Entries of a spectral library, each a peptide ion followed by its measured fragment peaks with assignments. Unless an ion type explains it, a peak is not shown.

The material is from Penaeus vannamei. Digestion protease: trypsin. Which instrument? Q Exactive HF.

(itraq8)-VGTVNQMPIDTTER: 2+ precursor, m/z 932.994
1461.70:476 = y13,
1204.56:159 = y10,
1034.57:154 = b7,
962.46:126 = y8,
924.49:228 = prec-NH3(2+),
923.98:124 = prec-H2O(2+),
903.53:173 = b6,
831.42:329 = y7,
562.35:203 = b3,
506.26:744 = y4,
461.30:175 = b2,
404.28:999 = b1,
376.29:169 = a1,
175.12:703 = y1
Chance of being right: 99%

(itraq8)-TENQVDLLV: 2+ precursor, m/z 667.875
1104.58:191 = b7,
991.49:999 = b6,
777.40:406 = b4,
649.34:222 = b3,
535.30:252 = b2,
305.21:316 = tag ion,
231.17:247 = y2,
102.06:246 = imm. E
Chance of being right: 99%

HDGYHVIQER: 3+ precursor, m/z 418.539
644.37:146 = y5,
545.30:243 = y4,
473.18:192 = b4,
445.18:130 = a4,
432.22:106 = y3,
305.62:118 = b5(2+),
175.12:215 = y1,
136.08:85 = imm. Y,
110.07:999 = imm. H,
101.07:86 = imm. Q
Chance of being right: 99%